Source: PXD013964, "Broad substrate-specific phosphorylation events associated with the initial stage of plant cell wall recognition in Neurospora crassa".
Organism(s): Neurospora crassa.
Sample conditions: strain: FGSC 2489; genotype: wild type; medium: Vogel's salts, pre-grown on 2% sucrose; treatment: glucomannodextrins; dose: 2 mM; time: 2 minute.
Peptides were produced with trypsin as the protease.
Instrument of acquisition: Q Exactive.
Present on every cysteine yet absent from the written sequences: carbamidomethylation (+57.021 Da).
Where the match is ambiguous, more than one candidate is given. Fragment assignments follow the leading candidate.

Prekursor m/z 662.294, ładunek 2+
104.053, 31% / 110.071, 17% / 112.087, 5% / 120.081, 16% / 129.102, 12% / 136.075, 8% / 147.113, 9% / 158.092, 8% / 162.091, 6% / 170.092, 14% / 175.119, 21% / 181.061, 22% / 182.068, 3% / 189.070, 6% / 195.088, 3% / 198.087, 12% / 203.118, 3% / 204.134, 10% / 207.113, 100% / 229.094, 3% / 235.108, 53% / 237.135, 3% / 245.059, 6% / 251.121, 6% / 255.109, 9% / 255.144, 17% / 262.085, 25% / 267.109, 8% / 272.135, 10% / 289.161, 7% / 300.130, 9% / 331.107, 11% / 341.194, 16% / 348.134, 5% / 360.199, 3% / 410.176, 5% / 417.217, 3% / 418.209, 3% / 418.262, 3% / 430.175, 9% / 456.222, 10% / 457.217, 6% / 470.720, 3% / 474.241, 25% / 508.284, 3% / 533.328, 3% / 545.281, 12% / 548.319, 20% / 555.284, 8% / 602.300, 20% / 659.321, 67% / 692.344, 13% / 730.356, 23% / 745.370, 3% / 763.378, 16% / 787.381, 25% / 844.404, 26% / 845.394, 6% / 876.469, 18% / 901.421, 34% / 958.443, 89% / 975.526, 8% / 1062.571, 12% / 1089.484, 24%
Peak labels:
175.119	y1 +R
289.161	y3 +GG
360.199	y4 +A
417.217	y5 +G
474.241	y6 +G
545.281	y7 +A
602.300	y8 +G
659.321	y9 +G
730.356	y10 +A
787.381	y11 +G
844.404	y12 +G
901.421	y13 +G
958.443	y14 +G
1089.484	y15 +M
235.108	b2 +SF
158.092	y1-NH3
272.135	y3-NH3
457.217	y6-NH3
348.134	b3-H2O
207.113	a2
189.070	MG internal
229.094	GGGG internal
104.053	immonium M
112.087	immonium R-NH3
120.081	immonium F
Top candidate: SFMGGGGAGGAGGAGGR 99%
Modifications: none
Monoisotopic mass: 1322.5786 Da
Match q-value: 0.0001
Protein: Hsc70 cochaperone (NCU10273, A7UWE4)
Taxon: Neurospora crassa
Order taken from the database: S1-F2